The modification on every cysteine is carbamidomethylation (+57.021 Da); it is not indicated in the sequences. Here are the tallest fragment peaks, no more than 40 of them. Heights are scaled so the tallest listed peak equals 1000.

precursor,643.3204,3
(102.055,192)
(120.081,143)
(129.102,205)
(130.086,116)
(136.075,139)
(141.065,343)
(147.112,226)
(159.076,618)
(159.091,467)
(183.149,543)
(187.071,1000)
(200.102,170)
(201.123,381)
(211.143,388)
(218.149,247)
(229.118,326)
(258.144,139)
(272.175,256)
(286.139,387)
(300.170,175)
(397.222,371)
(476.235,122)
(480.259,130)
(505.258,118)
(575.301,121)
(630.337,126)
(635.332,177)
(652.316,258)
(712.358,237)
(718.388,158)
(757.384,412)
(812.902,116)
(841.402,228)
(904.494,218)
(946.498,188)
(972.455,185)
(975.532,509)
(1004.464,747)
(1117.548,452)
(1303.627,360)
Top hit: GEVEPLWIYEHVEEAK
Match probability: 99%
Theoretical neutral mass: 1926.9363 Da
Precursor error: +1.6 ppm
Matched intensity: 79%
Backbone bonds with an ion: 12 of 15
Source protein: Polyhomeotic-like protein 2 (LOC116299855, A0A6P8IEM9)
Fragment annotation: 102.06 is Imm-E | 129.10 is y1-H2O | 130.09 is y1-NH3 | 136.08 is Imm-Y | 147.11 is y1 | 159.08 is a2 | 159.09 is Imm-W | 183.15 is int PL-CO | 187.07 is b2 | 201.12 is y2-NH3 | 211.14 is int PL | 218.15 is y2 | 229.12 is int EV | 258.14 is a3 | 272.18 is int LW-CO | 286.14 is b3 | 300.17 is int LW | 397.22 is int PLW | 476.24 is y4 | 575.30 is y5 | 652.32 is y10++ | 712.36 is y6 | 757.38 is y12++ | 812.90 is y13-H2O++ | 841.40 is y7 | 1004.46 is y8 | 1117.55 is y9 | 1303.63 is y10

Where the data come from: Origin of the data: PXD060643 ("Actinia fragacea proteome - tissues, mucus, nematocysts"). Species of origin: Actinia fragacea. The sample was digested using trypsin. Instrument of acquisition: Q Exactive HF.